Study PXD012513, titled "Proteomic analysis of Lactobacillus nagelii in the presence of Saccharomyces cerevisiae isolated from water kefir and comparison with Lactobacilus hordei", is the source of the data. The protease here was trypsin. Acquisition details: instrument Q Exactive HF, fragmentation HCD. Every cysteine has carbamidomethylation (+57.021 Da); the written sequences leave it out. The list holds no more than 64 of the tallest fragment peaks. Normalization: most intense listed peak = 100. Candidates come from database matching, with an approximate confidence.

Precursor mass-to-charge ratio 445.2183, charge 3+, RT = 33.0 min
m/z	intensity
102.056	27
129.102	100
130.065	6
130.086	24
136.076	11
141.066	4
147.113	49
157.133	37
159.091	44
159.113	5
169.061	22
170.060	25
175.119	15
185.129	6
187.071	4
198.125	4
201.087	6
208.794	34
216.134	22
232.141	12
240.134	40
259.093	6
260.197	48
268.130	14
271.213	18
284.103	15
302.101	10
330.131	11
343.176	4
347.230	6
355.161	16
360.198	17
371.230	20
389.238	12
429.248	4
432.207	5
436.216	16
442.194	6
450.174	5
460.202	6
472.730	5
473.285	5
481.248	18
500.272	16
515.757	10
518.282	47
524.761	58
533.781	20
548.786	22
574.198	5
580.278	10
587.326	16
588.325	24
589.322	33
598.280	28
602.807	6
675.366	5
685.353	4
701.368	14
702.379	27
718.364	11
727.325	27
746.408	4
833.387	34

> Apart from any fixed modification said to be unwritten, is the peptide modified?
Negative.

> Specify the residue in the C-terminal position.
Residue: lysine (K).

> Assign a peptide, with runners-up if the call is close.
EGVSKDEAEEIK
Certainty: 90%

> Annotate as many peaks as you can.
147.113 y1 +K, 260.197 y2 +I, 389.238 y3 +E, 518.282 y4 +E, 589.322 y5 +A, 718.364 y6 +E, 833.387 y7 +D, 481.248 y8 2+ +K, 524.761 y9 2+ +S, 602.807 y11 2+ +GV, 187.071 b2 +EG, 129.102 y1-H2O, 130.086 y1-NH3, 371.230 y3-H2O, 500.272 y4-H2O, 472.730 y8-NH3 2+, 515.757 y9-H2O 2+, 169.061 b2-H2O, 268.130 b3-H2O, 355.161 b4-H2O, 598.280 b6-H2O, 727.325 b7-H2O, 102.056 a1, 198.125 internal-SK-H2O, 201.087 internal-EA, 216.134 internal-SK, 259.093 internal-EE, 330.131 internal-EAE, 460.202 internal-SKDE
Another precursor seems to contribute: WNNIQGR, 2+, precursor 444.23. Ions: 175.119 y1, 232.141 y2, 360.198 y3, 473.285 y4, 587.326 y5, 701.368 y6